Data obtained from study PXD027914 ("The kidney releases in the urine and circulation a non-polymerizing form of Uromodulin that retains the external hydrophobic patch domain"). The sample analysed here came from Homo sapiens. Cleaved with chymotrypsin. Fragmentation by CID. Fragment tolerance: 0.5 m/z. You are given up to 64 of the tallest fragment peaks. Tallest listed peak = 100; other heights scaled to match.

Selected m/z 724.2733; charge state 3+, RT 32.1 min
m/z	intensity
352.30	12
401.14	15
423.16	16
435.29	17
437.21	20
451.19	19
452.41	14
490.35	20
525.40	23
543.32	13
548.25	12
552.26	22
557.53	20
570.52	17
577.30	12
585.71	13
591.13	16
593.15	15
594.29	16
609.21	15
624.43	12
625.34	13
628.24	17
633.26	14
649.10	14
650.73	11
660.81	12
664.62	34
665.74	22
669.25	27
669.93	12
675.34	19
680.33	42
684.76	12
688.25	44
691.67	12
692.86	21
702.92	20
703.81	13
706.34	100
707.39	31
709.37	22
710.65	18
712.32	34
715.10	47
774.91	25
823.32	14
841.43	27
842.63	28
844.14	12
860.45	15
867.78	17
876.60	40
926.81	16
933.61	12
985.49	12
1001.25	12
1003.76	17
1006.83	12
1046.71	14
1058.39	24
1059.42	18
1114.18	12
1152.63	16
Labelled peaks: 437.21 y3; 552.26 y4; 712.32 y5; 841.43 y6; 1001.25 y7; 1058.39 y8; 594.29 y9^2; 876.60 y13^2; 926.81 y14^2; 1006.83 y15^2; 557.53 b9^2; 867.78 b14^2; 823.32 y6-H2O; 1059.42 y8 iso1
Interpretation: TGC(cam)TTRC(cam)FEGC(cam)EC(cam)DDRF (prob. 0.99)
Chemical formula: C84H127N27O33S4 | Calculated monoisotopic mass: 2169.7972 Da | Precursor error: +0.4 ppm | Explained intensity: 23% | Bonds covered: 10 of 16 | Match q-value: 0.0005 | Observed mass: 2169.798 Da | Stretches of unproven order: T1-G2, T5-F8, D15-F17